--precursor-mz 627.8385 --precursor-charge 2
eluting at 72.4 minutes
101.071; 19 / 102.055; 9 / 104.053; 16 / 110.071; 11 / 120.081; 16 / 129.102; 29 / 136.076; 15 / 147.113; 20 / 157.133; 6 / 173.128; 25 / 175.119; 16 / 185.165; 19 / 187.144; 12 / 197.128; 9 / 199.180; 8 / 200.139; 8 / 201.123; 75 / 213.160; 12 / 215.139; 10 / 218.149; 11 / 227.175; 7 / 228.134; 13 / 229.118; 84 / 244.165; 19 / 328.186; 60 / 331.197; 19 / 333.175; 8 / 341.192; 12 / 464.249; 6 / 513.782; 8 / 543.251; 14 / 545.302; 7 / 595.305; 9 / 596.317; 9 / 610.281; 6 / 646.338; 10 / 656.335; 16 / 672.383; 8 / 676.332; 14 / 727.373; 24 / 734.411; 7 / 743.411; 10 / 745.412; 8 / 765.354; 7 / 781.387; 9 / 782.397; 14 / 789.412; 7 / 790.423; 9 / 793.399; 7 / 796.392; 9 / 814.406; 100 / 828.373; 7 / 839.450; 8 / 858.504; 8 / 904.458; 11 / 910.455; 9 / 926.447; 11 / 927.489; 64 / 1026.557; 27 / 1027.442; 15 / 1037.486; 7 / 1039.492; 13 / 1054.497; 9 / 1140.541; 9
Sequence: DIVISALSDHGK (0.99)
Formula: C54H91N15O19
Monoisotopic mass: 1253.6616 Da
Mass error: +0.7 ppm
Measured neutral mass: 1253.662 Da
Annotated peaks:
mz,ion
110.07,imm. H
129.10,y1-H2O
147.11,y1
185.17,internal IV-CO
201.12,a2
213.16,internal IV
229.12,b2
328.19,b3
341.19,y3
464.25,y9 2+
513.78,y10 2+
543.25,y5
656.34,y6
727.37,y7
796.39,y8-H2O
814.41,y8
910.46,y9-NH3
927.49,y9
1026.56,y10

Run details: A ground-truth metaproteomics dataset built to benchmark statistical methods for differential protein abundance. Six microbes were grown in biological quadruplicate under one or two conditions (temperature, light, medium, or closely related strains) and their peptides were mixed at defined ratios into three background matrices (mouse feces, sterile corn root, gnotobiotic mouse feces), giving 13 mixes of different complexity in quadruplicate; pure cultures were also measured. The enzyme used for digestion was trypsin. Measured on Orbitrap Exploris 480 (HCD).